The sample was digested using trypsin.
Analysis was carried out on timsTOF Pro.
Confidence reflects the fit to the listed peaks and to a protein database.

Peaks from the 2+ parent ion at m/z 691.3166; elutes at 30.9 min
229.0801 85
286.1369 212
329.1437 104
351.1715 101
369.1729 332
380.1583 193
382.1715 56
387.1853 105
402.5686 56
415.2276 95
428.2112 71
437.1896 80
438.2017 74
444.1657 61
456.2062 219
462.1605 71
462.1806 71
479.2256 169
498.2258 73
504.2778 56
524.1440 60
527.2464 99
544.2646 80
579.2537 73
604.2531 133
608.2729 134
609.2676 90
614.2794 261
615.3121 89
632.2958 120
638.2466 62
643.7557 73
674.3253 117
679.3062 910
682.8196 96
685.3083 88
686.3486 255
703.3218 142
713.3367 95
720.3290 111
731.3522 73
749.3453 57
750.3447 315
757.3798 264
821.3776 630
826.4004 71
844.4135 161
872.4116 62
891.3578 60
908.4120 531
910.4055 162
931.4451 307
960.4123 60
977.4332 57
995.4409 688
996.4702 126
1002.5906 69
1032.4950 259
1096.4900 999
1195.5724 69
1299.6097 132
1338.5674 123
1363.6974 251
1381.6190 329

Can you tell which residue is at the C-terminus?
The residue is lysine (K).

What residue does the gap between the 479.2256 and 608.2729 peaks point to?
The residue matching the gap of 129.0473 is glutamate (E), residue mass 129.0426.

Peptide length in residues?
Residues: 14.

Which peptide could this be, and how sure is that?
DAVTSSAAAEAM(+15.99)NK
Chance of being right: 0.99

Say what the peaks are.
479.2256 → y4
608.2729 → y5
679.3062 → y6
750.3447 → y7
821.3776 → y8
908.4120 → y9
995.4409 → y10
498.2258 → y10(2+)
1096.4900 → y11
1195.5724 → y12
286.1369 → b3
387.1853 → b4
632.2958 → b7
703.3218 → b8
415.2276 → y4-64
615.3121 → y6-64
686.3486 → y7-64
757.3798 → y8-64
844.4135 → y9-64
931.4451 → y10-64
977.4332 → y10-18
1032.4950 → y11-64
369.1729 → b4-18
456.2062 → b5-18
614.2794 → b7-18
685.3083 → b8-18
1381.6190 → precursor
462.1605 → internal-EAM(+15.99)N

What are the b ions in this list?
b3, b4, b7 and b8.

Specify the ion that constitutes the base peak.
The m/z 1096.4900 peak is y11, meaning the last 11 residues (TSSAAAEAMNK), charge 1+.